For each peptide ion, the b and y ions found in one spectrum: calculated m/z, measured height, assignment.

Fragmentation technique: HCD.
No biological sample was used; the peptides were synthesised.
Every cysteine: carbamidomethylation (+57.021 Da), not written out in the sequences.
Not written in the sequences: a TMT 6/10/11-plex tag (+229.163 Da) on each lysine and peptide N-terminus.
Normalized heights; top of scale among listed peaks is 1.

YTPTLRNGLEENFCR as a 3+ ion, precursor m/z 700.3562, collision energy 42
BEGIN PEAKS
mz = 175.119 height = 1.00 ion = y_1
mz = 335.150 height = 0.21 ion = y_2
mz = 393.234 height = 0.73 ion = b_1
mz = 481.287 height = 0.10 ion = b_6++
mz = 482.218 height = 0.12 ion = y_3
mz = 494.281 height = 0.96 ion = b_2
mz = 538.309 height = 0.04 ion = b_7++
mz = 566.819 height = 0.09 ion = b_8++
mz = 596.261 height = 0.40 ion = y_4
mz = 623.361 height = 0.12 ion = b_9++
mz = 687.883 height = 0.23 ion = b_10++
mz = 692.382 height = 0.40 ion = b_4
mz = 725.304 height = 0.28 ion = y_5
mz = 752.404 height = 0.18 ion = b_11++
mz = 803.394 height = 0.10 ion = y_13++
mz = 805.466 height = 0.09 ion = b_5
mz = 809.425 height = 0.29 ion = b_12++
mz = 854.346 height = 0.21 ion = y_6
mz = 882.960 height = 0.03 ion = b_13++
mz = 962.975 height = 0.06 ion = b_14++
mz = 967.430 height = 0.07 ion = y_7
mz = 1024.452 height = 0.17 ion = y_8
mz = 1138.495 height = 0.21 ion = y_9
END PEAKS

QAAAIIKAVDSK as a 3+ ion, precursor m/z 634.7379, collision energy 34
BEGIN PEAKS
mz = 358.229 height = 0.36 ion = b_1
mz = 376.276 height = 0.13 ion = y_1
mz = 429.266 height = 0.18 ion = b_2
mz = 463.308 height = 0.86 ion = y_2
mz = 500.303 height = 0.15 ion = b_3
mz = 553.353 height = 0.21 ion = y_6++
mz = 577.887 height = 0.43 ion = b_7++
mz = 578.335 height = 0.19 ion = y_3
mz = 609.895 height = 0.16 ion = y_7++
mz = 613.405 height = 0.34 ion = b_8++
mz = 662.939 height = 0.20 ion = b_9++
mz = 666.437 height = 0.10 ion = y_8++
mz = 677.403 height = 0.17 ion = y_4
mz = 684.424 height = 0.18 ion = b_5
mz = 701.955 height = 0.13 ion = y_9++
mz = 720.453 height = 1.00 ion = b_10++
mz = 737.474 height = 0.20 ion = y_10++
mz = 748.440 height = 0.20 ion = y_5
mz = 763.969 height = 0.04 ion = b_11++
mz = 772.992 height = 0.42 ion = y_11++
mz = 797.508 height = 0.08 ion = b_6
mz = 1105.698 height = 0.03 ion = y_6
mz = 1218.782 height = 0.02 ion = y_7
END PEAKS

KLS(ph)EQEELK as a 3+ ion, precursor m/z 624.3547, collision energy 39
BEGIN PEAKS
mz = 294.218 height = 0.52 ion = b_1++
mz = 350.760 height = 0.30 ion = b_2++
mz = 376.276 height = 1.00 ion = y_1
mz = 489.360 height = 0.58 ion = y_2
mz = 498.780 height = 0.04 ion = b_4++
mz = 562.810 height = 0.05 ion = b_5++
mz = 587.428 height = 0.19 ion = b_1
mz = 618.402 height = 0.46 ion = y_3
mz = 700.512 height = 0.07 ion = b_2
mz = 747.445 height = 0.30 ion = y_4
mz = 875.504 height = 0.14 ion = y_5
mz = 1004.546 height = 0.09 ion = y_6
END PEAKS

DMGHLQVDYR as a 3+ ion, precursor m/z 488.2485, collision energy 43
BEGIN PEAKS
mz = 175.119 height = 0.21 ion = y_1
mz = 335.663 height = 0.19 ion = b_4++
mz = 338.182 height = 1.00 ion = y_2
mz = 345.197 height = 0.31 ion = b_1
mz = 392.205 height = 0.02 ion = b_5++
mz = 453.209 height = 0.05 ion = y_3
mz = 456.234 height = 0.03 ion = b_6++
mz = 476.238 height = 0.25 ion = b_2
mz = 533.259 height = 0.83 ion = b_3
mz = 552.278 height = 0.05 ion = y_4
mz = 670.318 height = 0.16 ion = b_4
mz = 680.336 height = 0.10 ion = y_5
mz = 783.402 height = 0.01 ion = b_5
mz = 793.420 height = 0.06 ion = y_6
END PEAKS

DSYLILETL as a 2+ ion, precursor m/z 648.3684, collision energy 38
BEGIN PEAKS
mz = 132.102 height = 0.11 ion = y_1
mz = 233.150 height = 0.26 ion = y_2
mz = 345.197 height = 0.05 ion = b_1
mz = 362.192 height = 0.01 ion = y_3
mz = 432.229 height = 0.08 ion = b_2
mz = 595.292 height = 0.42 ion = b_3
mz = 708.377 height = 1.00 ion = b_4
mz = 821.461 height = 0.79 ion = b_5
mz = 934.545 height = 0.16 ion = b_6
mz = 1063.587 height = 0.06 ion = b_7
END PEAKS

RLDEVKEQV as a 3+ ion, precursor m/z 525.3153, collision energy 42
BEGIN PEAKS
mz = 118.086 height = 0.10 ion = y_1
mz = 193.639 height = 0.09 ion = b_1++
mz = 307.695 height = 1.00 ion = b_3++
mz = 372.216 height = 0.23 ion = b_4++
mz = 386.271 height = 0.10 ion = b_1
mz = 421.750 height = 0.04 ion = b_5++
mz = 600.379 height = 0.04 ion = b_6++
mz = 614.382 height = 0.15 ion = b_3
mz = 664.901 height = 0.08 ion = b_7++
mz = 732.445 height = 0.10 ion = y_4
mz = 743.425 height = 0.13 ion = b_4
mz = 842.493 height = 0.08 ion = b_5
mz = 960.556 height = 0.08 ion = y_6
END PEAKS

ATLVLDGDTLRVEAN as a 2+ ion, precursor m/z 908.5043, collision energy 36
BEGIN PEAKS
mz = 133.061 height = 0.11 ion = y_1
mz = 204.098 height = 0.09 ion = y_2
mz = 301.207 height = 0.83 ion = b_1
mz = 402.255 height = 0.75 ion = b_2
mz = 515.339 height = 0.96 ion = b_3
mz = 614.407 height = 0.88 ion = b_4
mz = 692.904 height = 0.33 ion = b_11++
mz = 727.492 height = 0.35 ion = b_5
mz = 742.438 height = 0.10 ion = b_12++
mz = 802.442 height = 0.63 ion = y_7
mz = 806.959 height = 0.23 ion = b_13++
mz = 842.518 height = 1.00 ion = b_6
mz = 974.490 height = 0.77 ion = y_9
mz = 1014.567 height = 0.42 ion = b_8
mz = 1089.517 height = 0.17 ion = y_10
mz = 1115.615 height = 0.11 ion = b_9
mz = 1202.601 height = 0.16 ion = y_11
mz = 1301.670 height = 0.13 ion = y_12
END PEAKS

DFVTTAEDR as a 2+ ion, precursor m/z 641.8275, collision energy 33
BEGIN PEAKS
mz = 175.119 height = 1.00 ion = y_1
mz = 290.146 height = 0.40 ion = y_2
mz = 345.197 height = 0.54 ion = b_1
mz = 492.266 height = 0.34 ion = b_2
mz = 591.334 height = 0.22 ion = b_3
mz = 692.382 height = 0.17 ion = b_4
mz = 791.389 height = 0.16 ion = y_7
mz = 793.429 height = 0.19 ion = b_5
mz = 864.466 height = 0.19 ion = b_6
mz = 938.458 height = 0.53 ion = y_8
mz = 993.509 height = 0.25 ion = b_7
mz = 1108.536 height = 0.58 ion = b_8
END PEAKS

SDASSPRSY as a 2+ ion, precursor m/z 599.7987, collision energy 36
BEGIN PEAKS
mz = 182.081 height = 0.16 ion = y_1
mz = 269.113 height = 0.14 ion = y_2
mz = 317.202 height = 0.11 ion = b_1
mz = 432.229 height = 0.70 ion = b_2
mz = 465.746 height = 0.41 ion = b_7++
mz = 503.266 height = 0.20 ion = b_3
mz = 509.262 height = 0.16 ion = b_8++
mz = 522.267 height = 0.20 ion = y_4
mz = 590.298 height = 0.37 ion = b_4
mz = 677.330 height = 1.00 ion = b_5
mz = 696.331 height = 0.14 ion = y_6
mz = 767.368 height = 0.90 ion = y_7
mz = 882.395 height = 0.22 ion = y_8
END PEAKS

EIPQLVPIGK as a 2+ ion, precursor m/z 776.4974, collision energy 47
BEGIN PEAKS
mz = 359.213 height = 1.00 ion = b_1
mz = 376.276 height = 0.09 ion = y_1
mz = 433.297 height = 0.24 ion = y_2
mz = 472.297 height = 0.29 ion = b_2
mz = 546.381 height = 0.05 ion = y_3
mz = 569.350 height = 0.04 ion = b_3
mz = 643.434 height = 0.33 ion = y_4
mz = 697.408 height = 0.14 ion = b_4
mz = 742.502 height = 0.03 ion = y_5
mz = 810.492 height = 0.05 ion = b_5
mz = 909.561 height = 0.01 ion = b_6
END PEAKS